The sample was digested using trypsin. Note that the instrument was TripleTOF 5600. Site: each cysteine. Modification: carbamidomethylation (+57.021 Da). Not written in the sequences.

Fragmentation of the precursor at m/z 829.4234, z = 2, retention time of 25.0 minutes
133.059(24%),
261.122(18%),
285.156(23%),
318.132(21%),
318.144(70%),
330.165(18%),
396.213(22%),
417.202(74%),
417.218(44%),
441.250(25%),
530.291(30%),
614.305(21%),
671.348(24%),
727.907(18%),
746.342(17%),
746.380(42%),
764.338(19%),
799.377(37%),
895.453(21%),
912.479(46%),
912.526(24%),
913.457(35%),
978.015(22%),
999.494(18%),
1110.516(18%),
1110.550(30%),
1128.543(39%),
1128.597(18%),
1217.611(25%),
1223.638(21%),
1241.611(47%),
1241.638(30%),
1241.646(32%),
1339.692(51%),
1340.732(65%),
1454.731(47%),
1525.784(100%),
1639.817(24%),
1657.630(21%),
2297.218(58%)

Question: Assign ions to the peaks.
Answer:
133.059  y1
261.122  y3
285.156  internal VGGA
318.144  y4
330.165  internal EIS
417.202  y5
441.250  b4
530.291  y6
746.380  y8
799.377  b7
895.453  b8-NH3
912.479  b8
999.494  b9
1110.550  b10-H2O
1128.543  b10
1217.611  y12
1223.638  b11-H2O
1241.638  b11
1340.732  b12
1454.731  b14
1525.784  b15

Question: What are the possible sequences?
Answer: {"QAQITQEISEIVGGAN": "99%"}

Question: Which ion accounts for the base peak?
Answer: m/z: 1525.784 | Ion: b15 | Description: the first 15 residues (QAQITQEISEIVGGA), charge 1+

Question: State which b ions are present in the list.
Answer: b4, b7, b8, b9, b10, b11, b12, b14 and b15.

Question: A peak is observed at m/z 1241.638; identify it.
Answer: Peak at m/z 1241.638, assigned b11: the first 11 residues (QAQITQEISEI), charge 1+.